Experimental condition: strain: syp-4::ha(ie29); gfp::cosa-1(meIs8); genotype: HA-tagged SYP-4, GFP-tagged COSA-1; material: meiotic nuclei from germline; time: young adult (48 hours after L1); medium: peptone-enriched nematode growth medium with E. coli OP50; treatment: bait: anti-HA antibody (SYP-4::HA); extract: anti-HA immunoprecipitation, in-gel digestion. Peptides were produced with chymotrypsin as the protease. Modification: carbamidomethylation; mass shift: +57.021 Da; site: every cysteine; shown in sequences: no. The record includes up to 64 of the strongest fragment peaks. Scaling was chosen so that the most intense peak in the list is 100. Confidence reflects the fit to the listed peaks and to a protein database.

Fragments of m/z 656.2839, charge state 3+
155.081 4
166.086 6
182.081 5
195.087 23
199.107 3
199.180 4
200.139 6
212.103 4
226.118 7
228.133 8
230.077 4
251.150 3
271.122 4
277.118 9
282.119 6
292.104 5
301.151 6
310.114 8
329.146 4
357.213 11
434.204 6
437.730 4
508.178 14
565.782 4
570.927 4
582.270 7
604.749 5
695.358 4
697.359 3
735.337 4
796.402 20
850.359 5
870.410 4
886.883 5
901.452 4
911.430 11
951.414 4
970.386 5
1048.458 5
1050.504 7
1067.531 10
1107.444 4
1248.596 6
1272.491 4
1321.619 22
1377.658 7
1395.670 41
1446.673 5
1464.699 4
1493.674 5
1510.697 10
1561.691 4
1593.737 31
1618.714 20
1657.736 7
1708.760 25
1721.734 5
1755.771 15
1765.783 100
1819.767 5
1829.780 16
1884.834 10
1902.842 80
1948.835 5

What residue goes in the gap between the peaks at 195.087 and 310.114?
A residue mass of 115.027, that of aspartate (D), matches the observed gap of 115.027.

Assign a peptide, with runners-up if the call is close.
HGDM[Oxidation]DQAERDTIMREF (99%)

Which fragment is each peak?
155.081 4 unknown
166.086 6 y1
182.081 5 unknown
195.087 23 b2
199.107 3 unknown
199.180 4 unknown
200.139 6 unknown
212.103 4 unknown
226.118 7 y3++
228.133 8 unknown
230.077 4 unknown
251.150 3 unknown
271.122 4 unknown
277.118 9 y2-H2O
282.119 6 a3
292.104 5 b3-H2O
301.151 6 unknown
310.114 8 b3
329.146 4 int(QAE)
357.213 11 unknown
434.204 6 y3-NH3
437.730 4 unknown
508.178 14 b5-CH4SO
565.782 4 unknown
570.927 4 unknown
582.270 7 y4
604.749 5 unknown
695.358 4 y5
697.359 3 unknown
735.337 4 unknown
796.402 20 y6
850.359 5 unknown
870.410 4 unknown
886.883 5 y14++
901.452 4 unknown
911.430 11 y7
951.414 4 unknown
970.386 5 unknown
1048.458 5 unknown
1050.504 7 y8-NH3
1067.531 10 y8
1107.444 4 b10-CH4SO
1248.596 6 unknown
1272.491 4 b11
1321.619 22 unknown
1377.658 7 y11-H2O
1395.670 41 y11
1446.673 5 unknown
1464.699 4 unknown
1493.674 5 y12-NH3
1510.697 10 y12
1561.691 4 unknown
1593.737 31 y13-CH4SO
1618.714 20 unknown
1657.736 7 y13
1708.760 25 y14-CH4SO
1721.734 5 unknown
1755.771 15 unknown
1765.783 100 y15-CH4SO
1819.767 5 unknown
1829.780 16 y15
1884.834 10 unknown
1902.842 80 unknown
1948.835 5 unknown

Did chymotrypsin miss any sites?
Count: 0.

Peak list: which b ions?
b2, b3 and b11.

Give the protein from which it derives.
Eukaryotic initiation factor 4A (inf-1, P27639), residues 299 to 314.